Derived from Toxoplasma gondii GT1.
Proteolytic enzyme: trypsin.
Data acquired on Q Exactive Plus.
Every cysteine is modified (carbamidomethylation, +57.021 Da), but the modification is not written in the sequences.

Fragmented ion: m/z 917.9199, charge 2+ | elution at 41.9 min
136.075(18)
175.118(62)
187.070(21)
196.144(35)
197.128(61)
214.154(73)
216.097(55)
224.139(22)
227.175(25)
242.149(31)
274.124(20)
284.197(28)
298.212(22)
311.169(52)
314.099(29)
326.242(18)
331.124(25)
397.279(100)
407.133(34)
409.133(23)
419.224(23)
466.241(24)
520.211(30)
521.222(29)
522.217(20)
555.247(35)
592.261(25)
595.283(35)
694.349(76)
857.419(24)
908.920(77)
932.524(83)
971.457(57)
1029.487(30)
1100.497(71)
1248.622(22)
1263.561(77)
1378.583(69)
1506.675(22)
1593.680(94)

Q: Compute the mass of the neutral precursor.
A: Applying (m/z − 1.00728) × 2 yields 1833.825 Da.

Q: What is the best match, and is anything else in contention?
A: QLSQDYENYVEQYR (near certain)

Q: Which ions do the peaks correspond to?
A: 136.075 [Imm-Y], 175.118 [y1], 214.154 [a2], 216.097 [int SQ], 224.139 [b2-H2O], 242.149 [b2], 311.169 [b3-H2O], 331.124 [int SQD], 466.241 [y3], 555.247 [b5-NH3], 595.283 [y4], 694.349 [y5], 857.419 [y6], 908.920 [precursor-H2O++], 971.457 [y7], 1100.497 [y8], 1263.561 [y9], 1378.583 [y10], 1593.680 [y12]